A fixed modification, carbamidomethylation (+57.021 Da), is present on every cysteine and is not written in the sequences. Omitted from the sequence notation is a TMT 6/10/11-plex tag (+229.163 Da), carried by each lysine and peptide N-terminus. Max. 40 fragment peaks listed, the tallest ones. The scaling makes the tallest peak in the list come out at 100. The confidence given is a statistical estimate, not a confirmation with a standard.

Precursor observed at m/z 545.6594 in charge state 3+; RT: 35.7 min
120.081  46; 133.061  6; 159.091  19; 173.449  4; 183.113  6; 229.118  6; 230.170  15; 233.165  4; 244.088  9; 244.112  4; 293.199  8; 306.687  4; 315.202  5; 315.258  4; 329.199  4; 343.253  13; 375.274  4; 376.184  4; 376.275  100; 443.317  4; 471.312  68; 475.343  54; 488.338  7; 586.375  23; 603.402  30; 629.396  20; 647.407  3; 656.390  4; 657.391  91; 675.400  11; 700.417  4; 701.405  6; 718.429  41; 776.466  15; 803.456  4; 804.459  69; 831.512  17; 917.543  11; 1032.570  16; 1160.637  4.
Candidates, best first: {"LQWFLDQVK": "99%"}
Mods: only the fixed ones | Elemental formula: C73[13C]8H125N15[15N]2O18 | Explained intensity: 89% | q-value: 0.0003 | Observed mass: 1633.956 Da
Ions assigned:
mz,ion
120.081,Imm-F
159.091,Imm-W
229.118,int. LD
230.170,cleaved tag
315.258,a_1
343.253,b_1
376.184,int. FLD
376.275,y_1
443.317,a_2
471.312,b_2
475.343,y_2
586.375,y_3-NH3
603.402,y_3
629.396,a_3
657.391,b_3
700.417,y_4-H2O
701.405,y_4-NH3
718.429,y_4
776.466,a_4
804.459,b_4
831.512,y_5
917.543,b_5
1032.570,b_6
1160.637,b_7

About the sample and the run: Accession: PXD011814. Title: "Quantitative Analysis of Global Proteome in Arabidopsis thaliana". Sampled organism(s): Arabidopsis thaliana. The sample: material: seedling. The digesting enzyme was trypsin. Fragmentation was carried out by HCD, with Q Exactive as the instrument.